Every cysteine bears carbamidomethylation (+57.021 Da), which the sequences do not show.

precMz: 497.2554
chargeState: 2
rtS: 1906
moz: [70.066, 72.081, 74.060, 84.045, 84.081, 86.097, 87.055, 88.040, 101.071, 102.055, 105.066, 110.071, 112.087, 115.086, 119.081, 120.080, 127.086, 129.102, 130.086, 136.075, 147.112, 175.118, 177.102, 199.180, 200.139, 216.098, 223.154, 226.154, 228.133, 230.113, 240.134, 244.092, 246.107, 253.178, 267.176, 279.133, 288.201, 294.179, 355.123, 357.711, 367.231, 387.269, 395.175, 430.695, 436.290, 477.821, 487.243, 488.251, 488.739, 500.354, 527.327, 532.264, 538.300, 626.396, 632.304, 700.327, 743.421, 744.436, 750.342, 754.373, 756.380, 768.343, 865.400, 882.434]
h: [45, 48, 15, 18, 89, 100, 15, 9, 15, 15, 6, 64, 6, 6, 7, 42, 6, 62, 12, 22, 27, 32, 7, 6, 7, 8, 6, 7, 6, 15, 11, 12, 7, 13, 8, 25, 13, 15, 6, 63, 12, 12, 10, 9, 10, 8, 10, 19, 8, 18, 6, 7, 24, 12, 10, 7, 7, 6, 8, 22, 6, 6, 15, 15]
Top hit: KQ[Ammonia-loss]SEPFFK (confidence 0.45)
Measured neutral mass: 992.496 Da
Peak labels: 84.081 (immonium K-NH3); 129.102 (y1-H2O+); 70.066 (immonium P); 120.080 (immonium F); 147.112 (y1+); 538.300 (y4+); 754.373 (y6+); 488.251 (precursor-H2O++); 84.045 (immonium E-H2O); 102.055 (immonium E); 865.400 (y7+); 294.179 (y2+); 130.086 (y1-NH3+); 240.134 (b2+); 488.739 (precursor-NH3++); 700.327 (b6+)

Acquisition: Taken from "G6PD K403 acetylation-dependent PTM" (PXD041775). This one is from Homo sapiens. Conditions of this sample: strain: HEK293T; material: immunoprecipitated Flag-tagged G6PD (gel band); extract: anti-Flag immunoprecipitation, in-gel tryptic digest. Digestion enzyme: trypsin. Fragmentation: HCD; instrument: Q Exactive.